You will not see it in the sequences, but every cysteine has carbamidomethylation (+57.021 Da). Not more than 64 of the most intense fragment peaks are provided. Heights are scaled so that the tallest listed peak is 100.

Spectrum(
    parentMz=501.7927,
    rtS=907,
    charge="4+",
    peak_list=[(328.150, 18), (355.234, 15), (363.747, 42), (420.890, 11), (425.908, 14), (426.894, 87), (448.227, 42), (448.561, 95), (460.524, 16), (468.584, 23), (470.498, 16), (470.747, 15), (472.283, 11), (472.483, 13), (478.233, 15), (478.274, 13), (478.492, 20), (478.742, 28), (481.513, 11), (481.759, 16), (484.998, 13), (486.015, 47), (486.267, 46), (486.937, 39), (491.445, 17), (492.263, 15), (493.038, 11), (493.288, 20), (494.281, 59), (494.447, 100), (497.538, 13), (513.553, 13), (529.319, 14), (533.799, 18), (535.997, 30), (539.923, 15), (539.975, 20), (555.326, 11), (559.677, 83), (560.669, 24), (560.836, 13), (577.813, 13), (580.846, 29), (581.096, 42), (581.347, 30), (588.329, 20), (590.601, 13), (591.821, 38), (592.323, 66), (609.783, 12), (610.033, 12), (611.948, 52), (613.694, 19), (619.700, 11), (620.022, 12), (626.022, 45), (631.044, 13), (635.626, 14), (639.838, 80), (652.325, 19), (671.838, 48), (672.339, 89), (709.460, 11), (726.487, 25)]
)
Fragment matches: 426.894 is y12(3+) | 639.838 is y12(2+) | 626.022 is y17(3+) | 363.747 is b6(2+) | 726.487 is b6 | 588.329 is y16(3+) | 613.694 is b17(3+) | 533.799 is y10(2+) | 355.234 is b6-NH3(2+) | 478.233 is y4-H2O | 497.538 is precursor-NH3(4+) | 709.460 is b6-NH3
Rank 1: KIIKKDPDGKSIGKSDKF
ID confidence: highly likely
Mods: none
Calculated monoisotopic mass: 2003.1415 Da
Precursor mass error: +0.1 ppm
Share of listed intensity explained: 21%
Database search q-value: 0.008
From protein: Cullin family profile domain-containing protein (CHLRE_17g734400v5, A0A2K3CR94)
Protein positions: 627-644
Organism: Chlamydomonas reinhardtii
Residues the ladder does not order: I3-D6, P7-D8, G9-K17

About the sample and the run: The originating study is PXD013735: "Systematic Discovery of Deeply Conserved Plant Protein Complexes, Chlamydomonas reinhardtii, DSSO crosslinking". The biological source of the sample is Chlamydomonas reinhardtii. Experimental condition: run type: fraction series; strain: UTEX 90; material: whole-cell native extract; treatment: DSSO crosslinking (0.5 mM, 1 hour); extract: size exclusion chromatography fraction of native extract; fraction: SEC fraction 14. The proteins underwent chymotrypsin digestion. Precursors were fragmented using CID; instrument: Orbitrap Fusion Lumos.